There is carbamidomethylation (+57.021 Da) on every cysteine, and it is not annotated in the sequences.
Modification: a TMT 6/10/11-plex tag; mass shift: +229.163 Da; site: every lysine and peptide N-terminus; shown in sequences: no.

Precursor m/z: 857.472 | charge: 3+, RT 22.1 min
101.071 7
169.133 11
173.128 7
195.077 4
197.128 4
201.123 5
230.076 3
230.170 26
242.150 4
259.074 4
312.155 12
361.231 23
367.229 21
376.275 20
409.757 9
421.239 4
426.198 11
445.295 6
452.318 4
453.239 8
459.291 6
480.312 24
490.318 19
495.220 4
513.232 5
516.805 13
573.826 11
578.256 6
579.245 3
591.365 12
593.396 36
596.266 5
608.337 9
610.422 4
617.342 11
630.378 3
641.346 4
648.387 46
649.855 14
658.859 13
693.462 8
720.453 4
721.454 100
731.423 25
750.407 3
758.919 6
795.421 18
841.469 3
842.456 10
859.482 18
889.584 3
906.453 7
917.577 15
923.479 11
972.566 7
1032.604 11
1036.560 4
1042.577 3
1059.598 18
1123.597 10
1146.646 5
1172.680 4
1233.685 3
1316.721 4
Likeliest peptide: HILQPVDNSTISLQM[+15.9949]GTNK 99%
Chemical formula: C105[13C]8H190N28[15N]2O35S | Calculated monoisotopic mass: 2569.3940 Da | Share of listed intensity explained: 89% | Bond coverage: 17 of 18 | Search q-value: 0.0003 | Protein: Calponin (CNN3, A0A1L1RWF6)
Labelled peaks:
- Imm-Q, 101.071
- internal-PV-CO, 169.133
- internal-IS-CO, 173.128
- internal-PV, 197.128
- internal-IS, 201.123
- internal-DN, 230.076
- cleaved tag, 230.170
- internal-LQ, 242.150
- internal-PVD, 312.155
- b(4)++, 361.231
- b(1)+, 367.229
- y(1)+, 376.275
- b(5)++, 409.757
- internal-PVDN, 426.198
- a(2)+, 452.318
- y(6)-H2O++, 453.239
- b(6)++, 459.291
- b(2)+, 480.312
- y(2)+, 490.318
- internal-PVDNS, 513.232
- b(7)++, 516.805
- b(8)++, 573.826
- y(3)+, 591.365
- b(3)+, 593.396
- b(9)-H2O++, 608.337
- b(9)++, 617.342
- y(4)-H2O+, 630.378
- y(4)+, 648.387
- b(10)-H2O++, 658.859
- a(4)+, 693.462
- b(4)+, 721.454
- y(5)-CH4SO+, 731.423
- b(12)-H2O++, 758.919
- y(5)+, 795.421
- y(6)-CH4SO+, 859.482
- a(6)+, 889.584
- y(6)-NH3+, 906.453
- b(6)+, 917.577
- y(6)+, 923.479
- y(7)-CH4SO+, 972.566
- b(7)+, 1032.604
- y(7)+, 1036.560
- y(8)-CH4SO+, 1059.598
- y(8)+, 1123.597
- b(8)+, 1146.646
- y(9)-CH4SO+, 1172.680
- b(9)+, 1233.685
- b(10)-H2O+, 1316.721

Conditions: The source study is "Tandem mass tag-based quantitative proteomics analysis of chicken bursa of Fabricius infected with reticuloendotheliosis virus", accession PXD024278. Source species: Gallus gallus. Recorded for this sample: strain: specific-pathogen-free chicken; material: bursa of Fabricius; fraction: 8. The digestion used trypsin. Acquisition: HCD on Q Exactive Plus.